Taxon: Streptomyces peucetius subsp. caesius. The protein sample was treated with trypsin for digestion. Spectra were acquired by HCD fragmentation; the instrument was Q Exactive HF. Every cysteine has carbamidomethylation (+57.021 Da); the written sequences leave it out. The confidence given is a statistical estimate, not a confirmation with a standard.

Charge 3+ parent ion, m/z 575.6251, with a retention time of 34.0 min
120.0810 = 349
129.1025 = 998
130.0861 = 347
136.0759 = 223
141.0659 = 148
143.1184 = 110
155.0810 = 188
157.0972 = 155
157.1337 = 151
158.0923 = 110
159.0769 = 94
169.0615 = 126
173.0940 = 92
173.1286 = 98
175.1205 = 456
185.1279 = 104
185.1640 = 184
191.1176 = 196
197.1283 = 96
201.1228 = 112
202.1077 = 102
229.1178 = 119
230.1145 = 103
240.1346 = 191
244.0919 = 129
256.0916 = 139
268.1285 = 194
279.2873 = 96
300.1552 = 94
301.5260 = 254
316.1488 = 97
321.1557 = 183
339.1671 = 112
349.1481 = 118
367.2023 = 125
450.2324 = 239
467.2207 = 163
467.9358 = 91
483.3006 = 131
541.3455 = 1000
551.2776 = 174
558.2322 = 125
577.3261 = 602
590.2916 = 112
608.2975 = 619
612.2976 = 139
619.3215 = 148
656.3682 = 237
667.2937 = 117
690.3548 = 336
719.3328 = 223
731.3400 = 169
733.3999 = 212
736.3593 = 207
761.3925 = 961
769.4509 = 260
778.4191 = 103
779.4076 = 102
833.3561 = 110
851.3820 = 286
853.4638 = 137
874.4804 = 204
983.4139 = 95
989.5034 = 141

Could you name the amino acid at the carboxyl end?
Arginine, i.e. R.

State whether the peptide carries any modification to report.
None.

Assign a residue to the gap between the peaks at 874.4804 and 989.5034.
Difference 115.0230, in line with aspartate (D) (residue mass 115.0269).

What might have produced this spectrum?
TDRFVAAIDQGTTSSR (prob. 0.99)

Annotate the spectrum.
{"immonium F": 120.08, "y1-NH3": 158.09, "y1": 175.12, "int AID": 300.16, "y4": 450.23, "y5": 551.28, "y6-H2O": 590.29, "y6": 608.30, "b5": 619.32, "b6": 690.35, "y7-NH3": 719.33, "a7": 733.40, "y7": 736.36, "b7": 761.39, "y8": 851.38, "b8": 874.48, "b9": 989.50}

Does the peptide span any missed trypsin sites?
Cleavage did not occur after R3; the total is 1.

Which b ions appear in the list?
b5, b6, b7, b8 and b9.

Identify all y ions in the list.
y1, y4, y5, y6, y7 and y8.